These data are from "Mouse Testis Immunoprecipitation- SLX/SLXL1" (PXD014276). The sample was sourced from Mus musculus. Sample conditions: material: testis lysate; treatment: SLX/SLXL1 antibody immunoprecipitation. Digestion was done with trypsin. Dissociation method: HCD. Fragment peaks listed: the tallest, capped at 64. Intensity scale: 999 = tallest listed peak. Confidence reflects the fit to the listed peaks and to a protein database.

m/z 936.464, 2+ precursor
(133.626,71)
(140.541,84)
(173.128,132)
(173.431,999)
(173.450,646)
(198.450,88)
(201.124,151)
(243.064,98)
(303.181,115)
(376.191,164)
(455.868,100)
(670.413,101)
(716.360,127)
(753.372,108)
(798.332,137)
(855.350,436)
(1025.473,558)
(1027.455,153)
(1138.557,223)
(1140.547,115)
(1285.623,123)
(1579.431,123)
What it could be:
1. TVIGSEFIGIGGSYDGSGR - 90%
Molecular formula: C81H126N22O29
Calculated monoisotopic mass: 1870.9061 Da
Explained intensity: 42%
Bond coverage: 7 of 18
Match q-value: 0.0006
Source protein: Dipeptidase 3 (Dpep3, Q9DA79)
Organism: Mus musculus
Measured neutral mass: 1870.913 Da
Explained peaks:
(133.626,71) ?
(140.541,84) ?
(173.128,132) a2+
(173.431,999) ?
(173.450,646) ?
(198.450,88) ?
(201.124,151) b2+
(243.064,98) ?
(303.181,115) ?
(376.191,164) y4+
(455.868,100) ?
(670.413,101) ?
(716.360,127) b7-H2O+
(753.372,108) ?
(798.332,137) y8+
(855.350,436) y9+
(1025.473,558) y11+
(1027.455,153) ?
(1138.557,223) y12+
(1140.547,115) ?
(1285.623,123) y13+
(1579.431,123) ?